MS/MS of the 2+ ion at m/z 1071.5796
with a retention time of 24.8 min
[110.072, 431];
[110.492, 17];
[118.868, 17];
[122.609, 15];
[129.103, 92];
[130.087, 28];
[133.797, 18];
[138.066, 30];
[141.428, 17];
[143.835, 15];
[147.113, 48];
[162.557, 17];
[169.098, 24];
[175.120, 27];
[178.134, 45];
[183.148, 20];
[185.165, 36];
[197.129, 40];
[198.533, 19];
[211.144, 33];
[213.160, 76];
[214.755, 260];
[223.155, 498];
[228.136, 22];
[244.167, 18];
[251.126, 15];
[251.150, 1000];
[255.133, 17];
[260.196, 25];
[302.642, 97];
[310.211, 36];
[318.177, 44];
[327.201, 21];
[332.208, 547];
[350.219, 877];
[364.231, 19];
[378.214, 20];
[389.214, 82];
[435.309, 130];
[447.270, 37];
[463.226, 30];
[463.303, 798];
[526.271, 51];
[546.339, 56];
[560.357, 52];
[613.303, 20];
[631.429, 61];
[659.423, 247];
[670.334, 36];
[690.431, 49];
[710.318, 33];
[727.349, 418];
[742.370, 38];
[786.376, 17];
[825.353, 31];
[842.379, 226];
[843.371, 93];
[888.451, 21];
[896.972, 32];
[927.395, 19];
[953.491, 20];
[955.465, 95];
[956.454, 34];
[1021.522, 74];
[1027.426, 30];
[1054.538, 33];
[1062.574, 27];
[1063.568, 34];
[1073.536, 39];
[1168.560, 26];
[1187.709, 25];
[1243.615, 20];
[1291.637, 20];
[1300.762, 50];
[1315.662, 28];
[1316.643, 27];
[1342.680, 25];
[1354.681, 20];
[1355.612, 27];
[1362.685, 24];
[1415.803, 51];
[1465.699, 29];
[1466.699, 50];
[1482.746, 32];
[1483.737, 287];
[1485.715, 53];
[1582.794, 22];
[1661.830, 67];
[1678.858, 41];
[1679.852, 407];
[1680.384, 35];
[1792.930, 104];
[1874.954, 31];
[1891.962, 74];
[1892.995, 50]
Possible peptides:
  HLVLPVPAFNVIN[Deamidated]GGSHAGNK: 0.99
Molecular formula: C97H152N28O27
Precursor mass error: +3.0 ppm
Bonds covered: 16 of 20
From protein: phosphopyruvate hydratase (LOC100837902, I1I3D1)
Protein positions: 148-168
Species: Brachypodium distachyon
Explained peaks:
110.07 → immonium H
129.10 → y1-H2O
130.09 → y1-NH3
147.11 → y1
169.10 → internal PA
183.15 → internal LP-CO
185.17 → internal LV-CO
197.13 → internal PV
211.14 → internal LP
213.16 → internal LV
223.16 → a2
251.15 → b2
310.21 → internal VLP
318.18 → y3
327.20 → internal NVI
332.21 → b3-H2O
350.22 → b3
389.21 → y4
435.31 → a4
463.30 → b4
526.27 → y5
560.36 → b5
613.30 → y6
631.43 → a6
659.42 → b6
670.33 → y7
710.32 → y8-NH3
727.35 → y8
742.37 → y15++
825.35 → y9-NH3
842.38 → y9
888.45 → y18-NH3++
896.97 → y18++
955.47 → y10
1054.54 → y11
1062.57 → prec-H2O++
1168.56 → y12
1187.71 → b11
1300.76 → b12
1415.80 → b13
1465.70 → y15-H2O
1466.70 → y15-NH3
1483.74 → y15
1582.79 → y16
1661.83 → y17-H2O
1679.85 → y17
1792.93 → y18
1874.95 → y19-NH3

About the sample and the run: Material from Brachypodium distachyon was analysed. Recorded for this sample: material: leaf; health: healthy; extract: co-immunoprecipitation eluate, in-gel trypsin digest. The proteins had been digested by trypsin. Measured on Q Exactive HF (HCD).